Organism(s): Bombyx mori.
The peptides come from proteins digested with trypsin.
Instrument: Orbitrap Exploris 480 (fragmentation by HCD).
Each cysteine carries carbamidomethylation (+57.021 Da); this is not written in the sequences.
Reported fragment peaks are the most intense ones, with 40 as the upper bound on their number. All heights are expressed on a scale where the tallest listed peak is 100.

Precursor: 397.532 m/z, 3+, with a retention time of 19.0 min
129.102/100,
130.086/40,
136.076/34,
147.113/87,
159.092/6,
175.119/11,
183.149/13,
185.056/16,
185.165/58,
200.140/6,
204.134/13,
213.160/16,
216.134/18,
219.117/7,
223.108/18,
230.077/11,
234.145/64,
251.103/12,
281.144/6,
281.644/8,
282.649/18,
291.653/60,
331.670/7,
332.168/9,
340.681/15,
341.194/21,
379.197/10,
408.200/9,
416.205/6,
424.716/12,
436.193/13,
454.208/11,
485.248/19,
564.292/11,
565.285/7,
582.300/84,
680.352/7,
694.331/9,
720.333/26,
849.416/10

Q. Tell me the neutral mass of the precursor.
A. The neutral mass is 1189.574 Da, from (m/z − 1.00728) × 3.

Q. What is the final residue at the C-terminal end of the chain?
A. K (lysine).

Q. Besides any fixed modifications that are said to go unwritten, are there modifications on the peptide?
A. No modifications to list.

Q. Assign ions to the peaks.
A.
129.10: y1-H2O
130.09: y1-NH3
136.08: immonium Y
147.11: y1
204.13: y2
230.08: b2
341.19: y3
416.21: y7-NH3 2+
424.72: y7 2+
720.33: y6

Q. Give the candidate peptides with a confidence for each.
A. DNIKSEYHGK
Conf.: 99%